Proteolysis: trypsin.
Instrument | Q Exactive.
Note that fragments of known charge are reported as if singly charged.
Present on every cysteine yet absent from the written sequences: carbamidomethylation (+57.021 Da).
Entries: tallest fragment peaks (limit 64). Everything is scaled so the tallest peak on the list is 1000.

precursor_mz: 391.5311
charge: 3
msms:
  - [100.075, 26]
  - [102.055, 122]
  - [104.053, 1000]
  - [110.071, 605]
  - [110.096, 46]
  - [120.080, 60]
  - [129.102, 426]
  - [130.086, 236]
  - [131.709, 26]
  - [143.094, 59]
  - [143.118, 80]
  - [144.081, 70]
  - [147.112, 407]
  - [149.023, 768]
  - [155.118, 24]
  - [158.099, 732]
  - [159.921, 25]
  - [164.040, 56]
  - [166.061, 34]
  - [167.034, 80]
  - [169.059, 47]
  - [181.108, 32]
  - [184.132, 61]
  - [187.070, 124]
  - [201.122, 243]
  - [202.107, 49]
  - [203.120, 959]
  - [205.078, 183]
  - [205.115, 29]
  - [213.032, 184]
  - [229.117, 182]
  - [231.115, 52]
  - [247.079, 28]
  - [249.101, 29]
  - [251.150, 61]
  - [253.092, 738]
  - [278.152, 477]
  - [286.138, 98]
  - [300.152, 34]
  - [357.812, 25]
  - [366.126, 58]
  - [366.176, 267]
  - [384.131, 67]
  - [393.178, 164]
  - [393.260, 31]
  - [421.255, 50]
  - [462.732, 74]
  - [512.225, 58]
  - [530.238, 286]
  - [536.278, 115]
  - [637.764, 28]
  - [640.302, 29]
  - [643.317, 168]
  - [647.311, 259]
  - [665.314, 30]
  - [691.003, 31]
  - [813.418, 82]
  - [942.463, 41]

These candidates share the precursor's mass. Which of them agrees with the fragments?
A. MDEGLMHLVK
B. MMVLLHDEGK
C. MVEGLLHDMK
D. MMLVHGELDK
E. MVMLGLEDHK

C
Tally of matched b and y ions: 2 for A, 1 for B, 8 for C, 1 for D and 3 for E.

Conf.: confident
Peak annotations: immonium E = 102.055; immonium M = 104.053; immonium H = 110.071; y1-H2O = 129.102; y1-NH3 = 130.086; y1 = 147.112; internal EG-H2O = 169.059; internal EG = 187.070; internal VE-CO = 201.122; a2 = 203.120; internal VE = 229.117; b2 = 231.115; internal LH = 251.150; internal HD = 253.092; y2 = 278.152; internal VEG = 286.138; internal EGL = 300.152; internal LHD = 366.176; internal HDM = 384.131; y3 = 393.178; internal GLLH = 421.255; y8-H2O^2 = 462.732; y4-H2O = 512.225; y4 = 530.238; y5 = 643.317; y7 = 813.418; y8 = 942.463